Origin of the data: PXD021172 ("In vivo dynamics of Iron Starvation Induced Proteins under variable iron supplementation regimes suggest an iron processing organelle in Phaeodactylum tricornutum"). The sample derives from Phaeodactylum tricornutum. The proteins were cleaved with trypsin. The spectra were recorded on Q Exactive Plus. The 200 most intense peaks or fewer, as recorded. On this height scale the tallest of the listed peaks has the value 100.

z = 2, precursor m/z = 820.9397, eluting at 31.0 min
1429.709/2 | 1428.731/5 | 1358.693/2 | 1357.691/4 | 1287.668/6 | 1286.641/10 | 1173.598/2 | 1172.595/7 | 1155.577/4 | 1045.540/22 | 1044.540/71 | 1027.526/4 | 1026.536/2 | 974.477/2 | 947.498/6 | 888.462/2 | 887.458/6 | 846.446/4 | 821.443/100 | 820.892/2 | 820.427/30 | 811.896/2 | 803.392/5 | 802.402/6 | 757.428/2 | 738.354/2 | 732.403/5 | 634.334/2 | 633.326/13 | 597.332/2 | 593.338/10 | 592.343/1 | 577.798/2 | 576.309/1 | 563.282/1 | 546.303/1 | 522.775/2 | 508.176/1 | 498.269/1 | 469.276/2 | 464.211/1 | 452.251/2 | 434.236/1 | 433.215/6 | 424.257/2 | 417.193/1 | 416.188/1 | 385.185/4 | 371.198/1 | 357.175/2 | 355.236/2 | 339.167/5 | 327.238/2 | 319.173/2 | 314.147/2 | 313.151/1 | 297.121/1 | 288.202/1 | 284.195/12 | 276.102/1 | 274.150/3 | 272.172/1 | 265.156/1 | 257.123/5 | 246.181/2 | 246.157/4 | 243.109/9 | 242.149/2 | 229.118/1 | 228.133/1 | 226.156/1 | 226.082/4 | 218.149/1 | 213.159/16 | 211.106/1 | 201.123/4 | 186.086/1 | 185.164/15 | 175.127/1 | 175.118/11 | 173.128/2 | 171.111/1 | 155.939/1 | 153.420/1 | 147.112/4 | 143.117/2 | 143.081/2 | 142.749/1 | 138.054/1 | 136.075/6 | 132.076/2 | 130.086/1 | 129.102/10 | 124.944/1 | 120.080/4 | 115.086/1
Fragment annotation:
m/z 175.118: y1 +R
m/z 319.173: y3 +GS
m/z 433.215: y4 +N
m/z 546.303: y5 +L
m/z 633.326: y6 +S
m/z 732.403: y7 +V
m/z 846.446: y8 +N
m/z 947.498: y9 +T
m/z 1044.540: y10 +P
m/z 522.775: y10^2
m/z 1172.595: y11 +Q
m/z 1286.641: y12 +N
m/z 1357.691: y13 +A
m/z 1428.731: y14 +A
m/z 213.159: b2 +LV
m/z 284.195: b3 +A
m/z 355.236: b4 +A
m/z 469.276: b5 +N
m/z 597.332: b6 +Q
m/z 416.188: y4-17
m/z 1026.536: y10-18
m/z 1027.526: y10-17
m/z 1155.577: y11-17
m/z 577.798: y11-18^2
m/z 452.251: b5-17
m/z 185.164: a2
m/z 327.238: a4
m/z 115.086: internal AA-28
m/z 143.081: internal AA
m/z 143.117: internal VA-28
m/z 171.111: internal VA
m/z 173.128: internal SL-28
m/z 186.086: internal AN
m/z 201.123: internal SL
m/z 228.133: internal LN
m/z 242.149: internal VAA
m/z 243.109: internal NQ
m/z 257.123: internal AAN
m/z 313.151: internal PTN
m/z 314.147: internal ANQ
m/z 385.185: internal AANQ
m/z 634.334: y6 13C
m/z 1045.540: y10 13C
m/z 1173.598: y11 13C
m/z 1358.693: y13 13C
Best match: LVAANQPTNVSLNGSR
How sure: 0.99
Next best: none
Modifications: none | Formula: C68H117N23O24 | Precursor mass error: +0.4 ppm | Bonds covered: 13 of 15 | Precursor neutral mass: 1639.865 Da | Order not shown by the fragments: L1-V2, G14-S15